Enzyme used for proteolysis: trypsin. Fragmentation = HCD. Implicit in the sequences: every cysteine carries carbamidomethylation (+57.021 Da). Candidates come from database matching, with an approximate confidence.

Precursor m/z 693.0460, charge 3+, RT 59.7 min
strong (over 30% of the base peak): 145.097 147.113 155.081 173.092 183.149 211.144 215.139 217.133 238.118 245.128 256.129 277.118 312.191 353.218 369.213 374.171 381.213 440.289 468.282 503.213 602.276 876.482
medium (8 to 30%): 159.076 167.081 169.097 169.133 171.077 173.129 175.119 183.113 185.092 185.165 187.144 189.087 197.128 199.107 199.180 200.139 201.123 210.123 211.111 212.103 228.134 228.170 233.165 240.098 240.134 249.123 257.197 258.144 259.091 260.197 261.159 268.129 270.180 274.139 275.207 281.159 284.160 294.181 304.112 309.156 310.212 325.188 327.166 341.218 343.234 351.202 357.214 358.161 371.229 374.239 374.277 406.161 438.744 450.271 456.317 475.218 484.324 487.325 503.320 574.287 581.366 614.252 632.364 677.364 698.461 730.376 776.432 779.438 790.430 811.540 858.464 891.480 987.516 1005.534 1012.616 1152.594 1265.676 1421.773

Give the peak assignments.
256.129 b3-H2O; 876.482 y7; 503.213 internal EPFE; 145.097 a2; 369.213 internal PLTG; 374.171 internal FEP; 147.113 y1; 155.081 b2-H2O; 173.092 b2; 468.282 internal PLTGV; 381.213 y6-H2O^2; 312.191 internal PLT; 1152.594 y9; 275.207 y2; 294.181 internal PLT-H2O; 327.166 b4-H2O; 258.144 internal TGV; 1265.676 y10; 240.134 internal TGV-H2O; 406.161 internal FEE; 987.516 y8-H2O; 581.366 internal PLTGVI; 503.320 y4; 1005.534 y8; 374.277 y3; 632.364 y5; 730.376 internal PFEEVK; 438.744 y7^2; 371.229 internal LTGV; 274.139 b3; 358.161 internal EEV; 257.197 y2-H2O; 779.438 y6; 357.214 internal EVK; 1421.773 y12; 858.464 y7-H2O; 270.180 internal GVI

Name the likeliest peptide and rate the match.
ATTAPLTGVIFEPFEEVKK (99%)

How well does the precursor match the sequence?
The calculated m/z is 693.0454, so the error is +0.9 ppm.